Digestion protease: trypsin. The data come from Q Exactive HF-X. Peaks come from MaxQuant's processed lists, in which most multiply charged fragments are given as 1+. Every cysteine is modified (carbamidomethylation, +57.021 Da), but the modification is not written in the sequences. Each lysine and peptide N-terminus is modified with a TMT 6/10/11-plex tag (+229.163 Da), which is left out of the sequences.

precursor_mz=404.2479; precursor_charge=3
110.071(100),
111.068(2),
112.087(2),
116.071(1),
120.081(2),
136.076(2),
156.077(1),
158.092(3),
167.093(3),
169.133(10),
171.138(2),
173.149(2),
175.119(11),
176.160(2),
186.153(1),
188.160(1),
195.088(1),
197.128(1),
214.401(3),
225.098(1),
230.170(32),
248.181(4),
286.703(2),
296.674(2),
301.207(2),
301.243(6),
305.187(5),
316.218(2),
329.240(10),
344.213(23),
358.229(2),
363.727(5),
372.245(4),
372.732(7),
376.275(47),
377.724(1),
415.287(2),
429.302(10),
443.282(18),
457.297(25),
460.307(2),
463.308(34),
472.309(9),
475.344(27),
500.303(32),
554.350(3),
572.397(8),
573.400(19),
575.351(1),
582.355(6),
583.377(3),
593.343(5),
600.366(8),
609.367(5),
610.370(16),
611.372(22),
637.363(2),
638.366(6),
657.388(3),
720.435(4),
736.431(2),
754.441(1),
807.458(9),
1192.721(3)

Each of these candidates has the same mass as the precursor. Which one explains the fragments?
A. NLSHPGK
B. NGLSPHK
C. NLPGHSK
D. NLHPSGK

Candidate C. Tally of matched b and y ions: 5 for A, 2 for B, 10 for C and 5 for D.

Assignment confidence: 99%
Ions assigned: y1 at 376.275, y2 at 463.308, y3 at 600.366, y4 at 657.388, y5 at 754.441, y5++ at 377.724, b1 at 344.213, b2 at 457.297, b3 at 554.350, b4 at 611.372, y3-H2O at 582.355, y5-H2O at 736.431, a1 at 316.218, a2 at 429.302, a4 at 583.377, internal GH-CO at 167.093, internal GH at 195.088, internal HS at 225.098, Imm-H at 110.071, cleaved tag at 230.170